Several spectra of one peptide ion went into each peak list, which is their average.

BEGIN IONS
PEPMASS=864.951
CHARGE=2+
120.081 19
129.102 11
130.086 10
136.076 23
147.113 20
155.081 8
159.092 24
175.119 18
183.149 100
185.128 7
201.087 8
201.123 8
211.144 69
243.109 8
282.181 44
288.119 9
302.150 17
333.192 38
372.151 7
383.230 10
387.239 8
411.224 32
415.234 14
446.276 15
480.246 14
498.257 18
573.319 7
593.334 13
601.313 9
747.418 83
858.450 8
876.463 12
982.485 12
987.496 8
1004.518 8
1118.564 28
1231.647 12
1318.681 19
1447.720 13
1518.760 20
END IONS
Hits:
1. PLAESINQEPGFLWK [very strong]
Molecular formula: C81H121N19O23
Calculated monoisotopic mass: 1727.8883 Da
Intensity explained: 91%
Protein match: Putative monooxygenase YdhR (ydhR, P0ACX3)
Organism: Escherichia coli
Stretches of unproven order: P1-L2, P10-F12
Ion assignments: {"183.149": "a2", "747.418": "y6", "211.144": "b2", "282.181": "b3", "333.192": "y2", "411.224": "b4", "1118.564": "y9", "159.092": "W immonium", "1518.760": "y13", "147.113": "y1", "120.081": "F immonium", "1318.681": "y11", "498.257": "b5", "302.150": "PGF internal", "446.276": "y3", "480.246": "b5-H2O", "415.234": "PGFL internal", "1447.720": "y12", "982.485": "b9", "876.463": "y7", "1231.647": "y10", "129.102": "y1-H2O", "130.086": "y1-NH3", "383.230": "a4", "288.119": "AES internal", "601.313": "PGFLW internal", "201.087": "AE internal", "858.450": "y7-H2O", "243.109": "NQ internal", "155.081": "PG internal", "987.496": "y8-NH3", "1004.518": "y8", "201.123": "SI internal", "185.128": "LA internal", "372.151": "NQE internal"}

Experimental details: In terms of species, the sample is from Escherichia coli. The fragments were produced by HCD.